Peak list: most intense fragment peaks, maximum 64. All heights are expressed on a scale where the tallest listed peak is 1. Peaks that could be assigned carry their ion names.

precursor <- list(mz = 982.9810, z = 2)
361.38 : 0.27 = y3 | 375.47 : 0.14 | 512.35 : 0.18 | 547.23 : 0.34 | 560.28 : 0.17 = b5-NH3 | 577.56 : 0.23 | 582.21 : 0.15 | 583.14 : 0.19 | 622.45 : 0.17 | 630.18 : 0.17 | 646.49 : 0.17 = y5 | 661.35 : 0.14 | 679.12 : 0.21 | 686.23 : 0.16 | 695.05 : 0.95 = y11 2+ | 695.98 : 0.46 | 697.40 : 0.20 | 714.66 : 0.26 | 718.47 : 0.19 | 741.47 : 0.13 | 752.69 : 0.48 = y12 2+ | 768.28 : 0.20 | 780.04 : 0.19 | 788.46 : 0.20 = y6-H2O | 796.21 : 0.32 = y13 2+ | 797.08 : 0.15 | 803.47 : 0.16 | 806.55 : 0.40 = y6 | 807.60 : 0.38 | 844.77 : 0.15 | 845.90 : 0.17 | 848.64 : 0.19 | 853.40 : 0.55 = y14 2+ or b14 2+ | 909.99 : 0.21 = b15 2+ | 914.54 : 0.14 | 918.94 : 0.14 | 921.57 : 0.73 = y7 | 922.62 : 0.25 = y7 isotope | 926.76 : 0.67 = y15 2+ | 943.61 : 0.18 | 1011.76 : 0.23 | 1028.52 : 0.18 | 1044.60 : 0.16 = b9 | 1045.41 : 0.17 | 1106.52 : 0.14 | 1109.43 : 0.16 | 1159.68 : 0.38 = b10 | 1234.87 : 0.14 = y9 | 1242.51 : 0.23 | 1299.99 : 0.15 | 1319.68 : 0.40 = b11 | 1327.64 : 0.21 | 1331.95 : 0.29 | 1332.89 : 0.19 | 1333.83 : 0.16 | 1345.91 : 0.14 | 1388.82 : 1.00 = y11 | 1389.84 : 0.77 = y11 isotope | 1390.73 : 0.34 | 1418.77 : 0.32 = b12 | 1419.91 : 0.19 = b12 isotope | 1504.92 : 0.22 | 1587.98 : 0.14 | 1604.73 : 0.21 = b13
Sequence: IFNSDGPQK[+57.0215]DC[+57.0215]VWTIK
Probability: 90%
Calculated monoisotopic mass: 1963.9462 Da; Matched intensity: 52%; Backbone bonds with an ion: 11 of 15; Order not fixed by the main ion series: F2-N3, G6-P7, Q8-K9, T14-I15

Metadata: Taxon: Sus scrofa domesticus. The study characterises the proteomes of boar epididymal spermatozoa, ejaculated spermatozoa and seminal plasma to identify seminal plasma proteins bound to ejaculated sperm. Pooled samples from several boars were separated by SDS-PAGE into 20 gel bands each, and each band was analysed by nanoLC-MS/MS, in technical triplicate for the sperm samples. Sample details: strain: Pietrain; material: ejaculated spermatozoa; health: mature fertile; fraction: gel band 17; extract: SDS extraction, SDS-PAGE in-gel tryptic digest. Proteins were digested with trypsin. Spectra from LTQ Orbitrap Velos, fragmentation method CID. MS2 resolution: low (0.5 m/z tolerance).